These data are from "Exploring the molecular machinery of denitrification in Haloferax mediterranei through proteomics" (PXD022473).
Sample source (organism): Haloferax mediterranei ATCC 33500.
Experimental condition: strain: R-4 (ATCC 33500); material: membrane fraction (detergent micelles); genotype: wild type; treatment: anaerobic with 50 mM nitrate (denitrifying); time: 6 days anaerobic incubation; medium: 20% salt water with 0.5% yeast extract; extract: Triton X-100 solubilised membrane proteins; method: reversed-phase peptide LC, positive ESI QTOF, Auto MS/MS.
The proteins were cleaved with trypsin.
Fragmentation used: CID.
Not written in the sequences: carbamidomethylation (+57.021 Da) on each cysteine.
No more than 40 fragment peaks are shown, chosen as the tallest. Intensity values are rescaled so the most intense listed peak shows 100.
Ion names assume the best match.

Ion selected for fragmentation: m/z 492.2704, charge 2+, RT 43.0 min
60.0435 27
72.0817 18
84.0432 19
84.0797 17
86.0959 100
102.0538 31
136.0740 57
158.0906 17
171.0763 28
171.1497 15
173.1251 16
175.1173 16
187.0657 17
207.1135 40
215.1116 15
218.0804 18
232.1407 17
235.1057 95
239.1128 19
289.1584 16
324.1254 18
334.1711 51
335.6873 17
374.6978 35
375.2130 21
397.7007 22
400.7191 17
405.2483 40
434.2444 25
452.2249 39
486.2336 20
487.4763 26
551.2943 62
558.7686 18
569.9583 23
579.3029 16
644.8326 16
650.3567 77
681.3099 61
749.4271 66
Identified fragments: 175.12 y1+ +R, 232.14 y2+ +G, 452.22 y4+ +GY, 551.29 y5+ +V, 650.36 y6+ +V, 749.43 y7+ +V, 375.21 y7++, 235.11 b2+ +YA, 334.17 b3+ +V, 158.09 y1-NH3+, 215.11 y2-NH3+, 207.11 a2+, 72.08 imm V, 136.07 imm Y
Plausible peptides: {"YAVVVGYGR": "99%"}
PTMs: none; Chemical formula: C46H70N12O12; Bond coverage: 6 of 8; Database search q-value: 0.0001